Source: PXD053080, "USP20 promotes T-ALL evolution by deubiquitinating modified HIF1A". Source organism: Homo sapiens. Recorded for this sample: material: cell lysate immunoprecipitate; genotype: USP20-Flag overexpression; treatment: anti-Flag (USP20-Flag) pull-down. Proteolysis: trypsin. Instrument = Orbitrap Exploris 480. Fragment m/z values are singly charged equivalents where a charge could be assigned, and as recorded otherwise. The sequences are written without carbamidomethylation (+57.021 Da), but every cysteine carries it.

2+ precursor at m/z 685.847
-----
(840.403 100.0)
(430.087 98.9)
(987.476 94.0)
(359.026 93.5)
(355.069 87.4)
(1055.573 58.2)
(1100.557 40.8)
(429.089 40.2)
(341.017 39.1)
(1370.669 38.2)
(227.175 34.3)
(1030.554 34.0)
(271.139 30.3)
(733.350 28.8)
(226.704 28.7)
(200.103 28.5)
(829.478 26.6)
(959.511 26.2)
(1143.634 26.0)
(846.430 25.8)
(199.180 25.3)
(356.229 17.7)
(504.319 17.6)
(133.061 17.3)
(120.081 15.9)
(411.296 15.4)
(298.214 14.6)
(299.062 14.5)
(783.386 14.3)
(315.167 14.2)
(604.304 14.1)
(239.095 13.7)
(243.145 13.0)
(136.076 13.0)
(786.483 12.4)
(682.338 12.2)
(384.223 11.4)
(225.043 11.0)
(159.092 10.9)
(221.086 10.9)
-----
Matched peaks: 120.081 is imm. F, 200.103 is b3, 243.145 is a4, 271.139 is b4, 356.229 is a5, 384.223 is b5, 682.338 is y5, 783.386 is y6, 840.403 is y7, 987.476 is y8, 1100.557 is y9
Candidates, best first:
1. AAGALFGTFSCLR (confident)
Mods: only the fixed ones
Elemental formula: C61H95N17O17S
Monoisotopic mass: 1369.6813 Da
Matched intensity: 30%
Bond coverage: 6 of 12
From protein: Reactive oxygen species modulator 1 (ROMO1, P60602)
Taxon: Homo sapiens
Specificity: one end was not made by the enzyme
Residues whose order the peaks leave open: A1-G3, F9-R13